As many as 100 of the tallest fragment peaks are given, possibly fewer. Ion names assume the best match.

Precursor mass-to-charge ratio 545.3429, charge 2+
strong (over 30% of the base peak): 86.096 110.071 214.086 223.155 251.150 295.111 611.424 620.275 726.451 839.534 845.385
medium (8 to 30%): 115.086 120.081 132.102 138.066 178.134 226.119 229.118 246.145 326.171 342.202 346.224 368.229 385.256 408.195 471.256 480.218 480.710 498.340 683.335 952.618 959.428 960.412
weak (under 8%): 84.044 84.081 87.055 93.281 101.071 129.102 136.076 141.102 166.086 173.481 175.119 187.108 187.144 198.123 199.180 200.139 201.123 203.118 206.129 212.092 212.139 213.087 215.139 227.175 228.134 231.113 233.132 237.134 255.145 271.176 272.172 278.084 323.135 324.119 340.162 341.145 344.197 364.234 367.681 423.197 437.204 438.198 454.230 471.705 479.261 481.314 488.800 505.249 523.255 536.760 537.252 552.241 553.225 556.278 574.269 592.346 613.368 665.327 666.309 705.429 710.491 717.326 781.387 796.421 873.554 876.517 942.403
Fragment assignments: 132.102 [y1+], 385.256 [y3+], 498.340 [y4+], 611.424 [y5+], 726.451 [y6+], 839.534 [y7+], 952.618 [y8+], 251.150 [b2+], 364.234 [b3+], 479.261 [b4+], 592.346 [b5+], 705.429 [b6+], 271.176 [y2-NH3+], 368.229 [y3-NH3+], 481.314 [y4-NH3+], 346.224 [b3-H2O+], 223.155 [a2+], 199.180 [internal IL-CO], 201.123 [internal LD-CO], 227.175 [internal IL], 229.118 [internal LD], 342.202 [internal ILD], 86.096 [imm(L/I)], 110.071 [imm(H)]
Candidate: HILDILPRL
ID confidence: almost certain, 99%
Modifications: none
Formula: C51H88N14O12
Theoretical neutral mass: 1088.6706 Da
Matched intensity: 50%

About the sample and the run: The sample derives from Homo sapiens. Recorded for this sample: run type: fraction series; strain: SK-N-MC expressing HLA-A*02:01; material: cells; health: Ewing sarcoma; treatment: interferon gamma; dose: 100 IU/mL; time: 24 h; extract: HLA class I peptides (bb7.2 immunoprecipitation); fraction: 6. No protease digestion was performed before the peptides were measured. Fragment spectra were generated by HCD and measured on Orbitrap Fusion.